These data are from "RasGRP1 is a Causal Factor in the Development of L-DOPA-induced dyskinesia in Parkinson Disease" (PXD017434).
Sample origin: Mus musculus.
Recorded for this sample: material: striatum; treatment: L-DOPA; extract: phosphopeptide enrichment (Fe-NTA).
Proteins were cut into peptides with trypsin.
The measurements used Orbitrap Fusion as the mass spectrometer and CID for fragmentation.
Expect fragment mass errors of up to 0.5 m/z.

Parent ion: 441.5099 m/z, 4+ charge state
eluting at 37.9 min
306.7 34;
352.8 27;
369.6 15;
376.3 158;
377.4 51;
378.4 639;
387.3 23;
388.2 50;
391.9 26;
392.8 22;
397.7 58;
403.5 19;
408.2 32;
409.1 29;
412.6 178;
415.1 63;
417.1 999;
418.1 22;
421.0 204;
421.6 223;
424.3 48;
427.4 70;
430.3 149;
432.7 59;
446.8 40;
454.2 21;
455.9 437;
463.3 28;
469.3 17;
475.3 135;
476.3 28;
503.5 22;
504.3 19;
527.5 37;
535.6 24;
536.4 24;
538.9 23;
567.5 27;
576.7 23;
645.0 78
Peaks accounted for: y1 at 376.3; y1 13C at 377.4; b3-98(2+) or y5(2+) at 378.4; prec-98(4+) at 417.1; b8(3+) at 430.3; y7(2+) at 455.9; y2 at 475.3; y2 13C at 476.3; b7-98(2+) at 527.5
Interpretation: [+229.1629]-VK[+229.1629]S[+79.9663]PGSGHVK[+229.1629]
Conf.: strong
Alternatives: [+229.1629]-VK[+229.1629]SPGS[+79.9663]GHVK[+229.1629] (very weak)
Molecular formula: C67[13C]12H135N17[15N]3O22P; Error: -0.3 ppm; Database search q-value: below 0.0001